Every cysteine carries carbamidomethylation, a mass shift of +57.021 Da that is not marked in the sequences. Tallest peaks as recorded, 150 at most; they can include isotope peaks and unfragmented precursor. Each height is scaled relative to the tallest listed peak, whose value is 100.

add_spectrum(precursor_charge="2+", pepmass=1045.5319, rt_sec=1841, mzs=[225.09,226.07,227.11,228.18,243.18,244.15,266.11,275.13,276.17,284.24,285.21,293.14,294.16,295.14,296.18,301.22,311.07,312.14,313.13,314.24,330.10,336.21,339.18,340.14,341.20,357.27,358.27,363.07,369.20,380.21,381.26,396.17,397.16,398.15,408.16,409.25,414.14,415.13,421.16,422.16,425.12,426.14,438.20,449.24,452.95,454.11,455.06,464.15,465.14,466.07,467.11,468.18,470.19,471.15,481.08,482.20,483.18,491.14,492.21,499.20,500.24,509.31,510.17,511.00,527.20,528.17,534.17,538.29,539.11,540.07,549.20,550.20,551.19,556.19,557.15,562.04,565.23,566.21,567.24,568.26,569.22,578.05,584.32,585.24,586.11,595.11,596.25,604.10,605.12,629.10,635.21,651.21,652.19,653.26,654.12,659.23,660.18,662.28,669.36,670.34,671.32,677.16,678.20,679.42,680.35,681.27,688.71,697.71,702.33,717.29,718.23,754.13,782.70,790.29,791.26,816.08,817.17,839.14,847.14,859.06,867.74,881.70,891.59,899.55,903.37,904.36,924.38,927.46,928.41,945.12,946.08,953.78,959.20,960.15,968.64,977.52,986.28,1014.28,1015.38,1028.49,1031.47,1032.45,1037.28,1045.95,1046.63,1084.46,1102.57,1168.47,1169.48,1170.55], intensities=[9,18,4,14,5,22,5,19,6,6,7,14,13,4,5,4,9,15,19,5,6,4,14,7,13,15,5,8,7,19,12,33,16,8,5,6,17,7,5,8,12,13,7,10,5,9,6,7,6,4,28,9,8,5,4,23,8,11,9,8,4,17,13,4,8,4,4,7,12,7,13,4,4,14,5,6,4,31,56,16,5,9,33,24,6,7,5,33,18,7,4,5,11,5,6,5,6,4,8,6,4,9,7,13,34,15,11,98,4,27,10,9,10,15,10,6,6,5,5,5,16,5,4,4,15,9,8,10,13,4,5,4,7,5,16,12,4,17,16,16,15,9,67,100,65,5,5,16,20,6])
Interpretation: ENLGLGIPQHQSVLHSSHH (99%)
Modified residues: none; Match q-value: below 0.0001; Source protein: N-acetyl-S-alkylcysteine sulfoxide monooxygenase (cmoJ, O34974); Protein positions: 424-442; Residues whose order the peaks leave open: E1-N2, I7-Q9, S12-V13
Assigned peaks: 226.07 b2-18; 244.15 b2; 275.13 y2-18; 293.14 y2; 339.18 b3-18; 357.27 b3; 358.27 b3+i; 380.21 y3; 396.17 b4-18; 414.14 b4; 467.11 y4; 468.18 y4+i; 499.20 a5; 509.31 b5-18; 527.20 b5; 566.21 b6-18; 567.24 b6-17; 568.26 b6-17+i; 584.32 b6; 604.10 y5; 669.36 a7; 679.42 b7-18; 680.35 b7-17; 681.27 b7-17+i; 697.71 y12(2+) or b7; 717.29 y6; 718.23 y6+i; 903.37 y8; 904.36 y8+i; 1031.47 y9; 1032.45 y9+i; 1168.47 y10

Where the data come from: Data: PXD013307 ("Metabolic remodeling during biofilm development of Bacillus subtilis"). The material is from Bacillus subtilis subsp. subtilis NCIB 3610 = ATCC 6051 = DSM 10. Experimental condition: strain: NCIB 3610; material: pellicle biofilm cells; time: 32 h. Digestion of the proteins employed trypsin. Fragmentation = HCD. MS2 resolution: low (0.5 m/z tolerance).